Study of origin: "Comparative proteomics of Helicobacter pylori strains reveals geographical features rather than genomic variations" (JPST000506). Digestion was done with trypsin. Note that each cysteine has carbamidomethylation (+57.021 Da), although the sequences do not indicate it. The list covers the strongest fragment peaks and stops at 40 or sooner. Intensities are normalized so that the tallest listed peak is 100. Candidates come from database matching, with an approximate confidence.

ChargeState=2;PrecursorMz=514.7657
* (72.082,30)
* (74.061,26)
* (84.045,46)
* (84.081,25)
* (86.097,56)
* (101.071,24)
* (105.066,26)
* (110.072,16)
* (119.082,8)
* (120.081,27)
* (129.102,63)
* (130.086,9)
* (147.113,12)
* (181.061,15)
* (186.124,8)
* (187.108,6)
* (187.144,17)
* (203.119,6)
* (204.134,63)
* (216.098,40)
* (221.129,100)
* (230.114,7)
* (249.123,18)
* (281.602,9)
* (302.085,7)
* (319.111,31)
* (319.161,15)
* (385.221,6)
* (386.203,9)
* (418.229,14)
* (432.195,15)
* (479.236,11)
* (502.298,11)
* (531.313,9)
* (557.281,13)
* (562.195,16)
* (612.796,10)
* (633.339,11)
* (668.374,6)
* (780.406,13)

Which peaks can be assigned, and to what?
imm(V) 72.08 | a1 74.06 | imm(Q-17) 84.05 | imm(K-17) 84.08 | imm(Q) 101.07 | imm(F) 120.08 | y1-18 129.10 | y1-17 130.09 | y1 147.11 | a2 221.13 | b2 249.12 | y3-18 385.22 | y3-17 386.20 | y4 502.30 | y5 633.34 | y6 780.41

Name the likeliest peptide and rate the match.
- TFFMVQQK 0.99

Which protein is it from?
Putative outer membrane protein (NCTC13338_00366, A0A377IPS7, Helicobacter pylori), residues 1027 to 1034 (other genes whose proteins hold it: 30).